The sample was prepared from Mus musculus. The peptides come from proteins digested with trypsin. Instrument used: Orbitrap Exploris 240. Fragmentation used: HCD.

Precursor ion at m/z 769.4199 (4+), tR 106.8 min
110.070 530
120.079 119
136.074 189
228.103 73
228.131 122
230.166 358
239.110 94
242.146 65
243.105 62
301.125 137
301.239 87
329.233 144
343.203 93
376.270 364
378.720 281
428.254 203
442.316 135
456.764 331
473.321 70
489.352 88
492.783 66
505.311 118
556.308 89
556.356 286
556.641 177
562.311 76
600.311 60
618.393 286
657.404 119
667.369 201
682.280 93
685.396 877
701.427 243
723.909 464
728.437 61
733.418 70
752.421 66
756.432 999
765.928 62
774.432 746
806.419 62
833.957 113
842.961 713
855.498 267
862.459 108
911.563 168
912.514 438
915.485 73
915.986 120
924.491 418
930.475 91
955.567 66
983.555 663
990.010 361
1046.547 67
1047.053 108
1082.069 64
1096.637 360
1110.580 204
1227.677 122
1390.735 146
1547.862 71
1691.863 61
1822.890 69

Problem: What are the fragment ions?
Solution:
756.432	b5
685.396	b4
774.432	y11^2
842.961	y12^2
983.555	b8
110.070	imm H
723.909	y10^2
912.514	b7
924.491	y13^2
376.270	y1
990.010	y14^2
1096.637	b9
230.166	intact tag
618.393	y3
556.356	b3
855.498	b6
1110.580	y17^2
667.369	y9^2
136.074	imm Y
1390.735	b11
329.233	b1
301.125	internal YH
442.316	b2
228.131	internal LN
1227.677	b10
915.986	y13-NH3^2
657.404	a4
505.311	y2
833.957	y12-H2O^2
862.459	y5
1047.053	y15^2 iso1
239.110	internal HT
301.239	a1
562.311	y12^3
915.485	y13-H2O^2
1547.862	y11
733.418	y4
1046.547	y15^2
955.567	a8
242.146	internal GAL
1082.069	y16^2
728.437	a5

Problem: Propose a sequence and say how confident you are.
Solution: (+229.16)-VLNEAVGALMYHTITLTREDLEK(+229.16)
Confidence: very high, 99%
Other candidates: none

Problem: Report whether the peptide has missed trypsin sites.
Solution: Yes, 1; the enzyme did not cut after R18.

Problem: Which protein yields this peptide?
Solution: C-terminal-binding protein 1 (Ctbp1, O88712), residues 66 to 88.

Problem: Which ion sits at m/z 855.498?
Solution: m/z 855.498 is due to b6, that is, the first 6 residues (VLNEAV), charge 1+.

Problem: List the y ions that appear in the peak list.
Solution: y1, y2, y3, y4, y5, y9, y10, y11, y12, y13, y14, y15, y16 and y17.